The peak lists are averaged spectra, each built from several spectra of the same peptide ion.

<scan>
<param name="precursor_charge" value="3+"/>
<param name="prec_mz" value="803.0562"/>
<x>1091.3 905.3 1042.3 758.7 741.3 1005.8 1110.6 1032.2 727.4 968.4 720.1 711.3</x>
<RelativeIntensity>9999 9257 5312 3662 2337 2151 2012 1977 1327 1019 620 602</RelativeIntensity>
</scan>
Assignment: [+28.0313]-TVANSPEALQS[+79.9663]PHSSESAFALK[+28.0313]
Estimated probability: 0.30
Close rivals: [+28.0313]-TVANSPEALQSPHSS[+79.9663]ESAFALK[+28.0313], probability 0.10; [+28.0313]-TVANSPEALQSPHS[+79.9663]SESAFALK[+28.0313], probability 0.10; [+28.0313]-TVANSPEALQSPHSSES[+79.9663]AFALK[+28.0313], probability 0.10
Ion assignments, taking the likeliest candidate:
m/z 905.3: y16(2+) or y17-H3PO4(2+)
m/z 758.7: b15-H3PO4(2+)
m/z 1005.8: y19-H3PO4(2+)
m/z 727.4: b7

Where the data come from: Origin (species): Arabidopsis thaliana. Fragmentation = CID. Low-resolution MS/MS; allow 0.5 m/z on fragment masses.